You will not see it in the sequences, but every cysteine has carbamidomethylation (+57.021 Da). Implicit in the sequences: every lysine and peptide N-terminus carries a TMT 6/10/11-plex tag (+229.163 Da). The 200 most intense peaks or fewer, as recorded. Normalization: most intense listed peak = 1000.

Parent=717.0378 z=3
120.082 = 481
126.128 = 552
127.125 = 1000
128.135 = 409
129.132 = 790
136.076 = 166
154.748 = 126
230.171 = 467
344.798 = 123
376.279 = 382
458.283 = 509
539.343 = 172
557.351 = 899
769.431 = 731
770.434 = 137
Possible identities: {"DLVPDMSNFYAQYK": "probable, 90%"}
PTMs: only the fixed ones
Molecular formula: C93[13C]8H151N19[15N]2O28S
Theoretical neutral mass: 2148.0967 Da
Explained intensity: 96%
Bond coverage: 5 of 13
Precursor neutral mass: 2148.092 Da
Assignments: 376.279 = y1, 539.343 = y2, 458.283 = b2, 557.351 = b3, 769.431 = b5, 120.082 = immonium F, 136.076 = immonium Y, 230.171 = whole tag, 126.128 = tag reporter, 127.125 = tag reporter, 128.135 = tag reporter, 129.132 = tag reporter, 770.434 = b5 isotope

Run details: The sample was taken from Danio rerio. Recorded for this sample: material: testis; time: 21 days exposure. The proteins underwent trypsin digestion. MS used: Q Exactive.